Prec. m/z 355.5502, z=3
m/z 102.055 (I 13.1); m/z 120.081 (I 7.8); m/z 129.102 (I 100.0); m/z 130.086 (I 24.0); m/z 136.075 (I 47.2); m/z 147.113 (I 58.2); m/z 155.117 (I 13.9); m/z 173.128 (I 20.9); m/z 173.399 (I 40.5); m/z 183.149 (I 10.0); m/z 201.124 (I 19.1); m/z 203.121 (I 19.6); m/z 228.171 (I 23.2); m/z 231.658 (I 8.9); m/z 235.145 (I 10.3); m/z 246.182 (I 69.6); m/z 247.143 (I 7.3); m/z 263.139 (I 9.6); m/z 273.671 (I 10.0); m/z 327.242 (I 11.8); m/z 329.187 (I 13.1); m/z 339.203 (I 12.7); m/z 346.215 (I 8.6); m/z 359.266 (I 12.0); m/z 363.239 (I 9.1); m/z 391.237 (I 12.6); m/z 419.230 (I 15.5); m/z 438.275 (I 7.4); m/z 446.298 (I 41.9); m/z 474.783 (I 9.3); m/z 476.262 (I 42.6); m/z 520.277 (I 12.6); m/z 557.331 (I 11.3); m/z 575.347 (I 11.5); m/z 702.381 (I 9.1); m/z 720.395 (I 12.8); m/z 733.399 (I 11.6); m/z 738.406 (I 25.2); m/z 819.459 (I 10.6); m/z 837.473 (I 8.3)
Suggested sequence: VKVYESIVK [0.99]
Modifications: none; Chemical formula: C50H85N11O14; Precursor mass error: +1.0 ppm; Protein's organism: Ferrimicrobium acidiphilum; Precursor neutral mass: 1063.629 Da; Stretches of unproven order: V1-K2
Matched peaks: y1 at 147.113 | y2 at 246.182 | y3 at 359.266 | y4 at 446.298 | y5 at 575.347 | y6 at 738.406 | y7 at 837.473 | b2 at 228.171 | b3 at 327.242 | b7 at 819.459 | y1-H2O at 129.102 | y1-NH3 at 130.086 | y5-H2O at 557.331 | y6-H2O at 720.395 | b3-H2O^2 at 155.117 | int. SI-CO at 173.128 | int. SI at 201.124 | int. VY-CO at 235.145 | int. VY at 263.139 | int. KVY at 391.237 | int. KVYE at 520.277 | Imm-E at 102.055 | Imm-Y at 136.075

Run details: Sample species: Ferrimicrobium acidiphilum DSM 19497. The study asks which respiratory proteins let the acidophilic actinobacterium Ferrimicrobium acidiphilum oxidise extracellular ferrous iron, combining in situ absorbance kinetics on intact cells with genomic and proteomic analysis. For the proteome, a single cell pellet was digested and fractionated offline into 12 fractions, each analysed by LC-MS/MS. Digested with trypsin. Instrument = Orbitrap Fusion; fragmentation = HCD.